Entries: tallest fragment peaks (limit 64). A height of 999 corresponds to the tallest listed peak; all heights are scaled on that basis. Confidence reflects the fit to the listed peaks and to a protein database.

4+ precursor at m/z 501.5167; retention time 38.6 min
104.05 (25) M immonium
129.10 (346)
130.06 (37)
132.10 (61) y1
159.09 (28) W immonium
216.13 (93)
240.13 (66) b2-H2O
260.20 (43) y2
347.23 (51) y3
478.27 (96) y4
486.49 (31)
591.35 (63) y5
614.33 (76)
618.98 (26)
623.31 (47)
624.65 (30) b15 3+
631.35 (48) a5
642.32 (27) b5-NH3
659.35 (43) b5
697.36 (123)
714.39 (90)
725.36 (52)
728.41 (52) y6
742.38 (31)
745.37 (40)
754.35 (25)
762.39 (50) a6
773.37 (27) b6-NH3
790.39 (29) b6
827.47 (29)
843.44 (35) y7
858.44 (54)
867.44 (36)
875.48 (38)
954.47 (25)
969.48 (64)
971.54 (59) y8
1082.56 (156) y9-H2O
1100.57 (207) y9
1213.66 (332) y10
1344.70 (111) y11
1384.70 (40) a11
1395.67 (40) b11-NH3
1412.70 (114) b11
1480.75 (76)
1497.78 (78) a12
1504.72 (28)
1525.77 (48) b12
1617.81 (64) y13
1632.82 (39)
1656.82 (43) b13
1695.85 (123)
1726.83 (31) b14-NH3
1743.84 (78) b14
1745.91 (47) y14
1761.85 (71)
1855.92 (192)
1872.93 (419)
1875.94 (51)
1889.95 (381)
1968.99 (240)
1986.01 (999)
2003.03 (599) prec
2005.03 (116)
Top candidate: KEKSWMLEKDHLMSKI, probability 99%
Mods: none
Formula: C89H147N23O25S2
Error: -0.1 ppm
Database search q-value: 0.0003
Measured neutral mass: 2002.038 Da
Residues whose order the peaks leave open: K1-E2, S4-W5

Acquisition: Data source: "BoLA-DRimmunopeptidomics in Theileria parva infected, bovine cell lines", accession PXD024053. Sample origin: Bos taurus. Peptides analyzed as is, no protease digest.